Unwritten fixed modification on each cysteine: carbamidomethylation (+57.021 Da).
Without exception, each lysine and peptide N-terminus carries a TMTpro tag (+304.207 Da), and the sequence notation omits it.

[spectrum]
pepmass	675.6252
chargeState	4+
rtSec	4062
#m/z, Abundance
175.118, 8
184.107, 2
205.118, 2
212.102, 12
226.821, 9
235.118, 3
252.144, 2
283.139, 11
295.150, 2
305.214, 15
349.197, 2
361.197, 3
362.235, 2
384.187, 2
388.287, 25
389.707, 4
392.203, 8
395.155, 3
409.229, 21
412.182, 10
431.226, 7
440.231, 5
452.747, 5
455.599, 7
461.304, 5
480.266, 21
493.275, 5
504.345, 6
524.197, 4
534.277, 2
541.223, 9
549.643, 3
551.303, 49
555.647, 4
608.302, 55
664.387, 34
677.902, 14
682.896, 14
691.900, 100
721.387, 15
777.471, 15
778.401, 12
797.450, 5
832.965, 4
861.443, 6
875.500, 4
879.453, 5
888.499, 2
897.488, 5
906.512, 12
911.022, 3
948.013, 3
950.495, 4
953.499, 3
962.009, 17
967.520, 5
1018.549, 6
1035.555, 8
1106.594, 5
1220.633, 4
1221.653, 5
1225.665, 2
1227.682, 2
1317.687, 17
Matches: {"GMDIGTAKPNAEELLAAPHR": "firm, 99%"}
Elemental formula: C105[13C]14H197N29[15N]4O35S
Precursor error: -0.2 ppm
Intensity explained: 82%
Neutral mass: 2698.472 Da
Order not fixed by the main ion series: P18-H19
Matched peaks:
175.12,y1
184.11,int. PN-CO
205.12,y3^2
212.10,int. PN
235.12,int. PH
283.14,int. PNA
295.15,y2-NH3
305.21,intact tag
362.24,b1
392.20,y3-NH3
409.23,y3
412.18,int. PNAE
480.27,y4
493.28,b2
504.35,int. AK
534.28,y5-NH3
541.22,int. PNAEE
551.30,y5
608.30,b3
664.39,y6
682.90,b8-H2O^2
691.90,b8^2
721.39,b4
777.47,y7
778.40,b5
797.45,b10^2
832.97,b11^2
861.44,b6-H2O
875.50,y13^2
879.45,b6
888.50,y8-H2O
897.49,b12^2
906.51,y8
911.02,y14^2
950.50,b7
953.50,b13-NH3^2
962.01,b13^2
1018.55,b14^2
1035.56,y9
1106.59,y10
1220.63,y11
1317.69,y12

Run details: The peptides come from proteins digested with trypsin. The instrument was Orbitrap Fusion Lumos.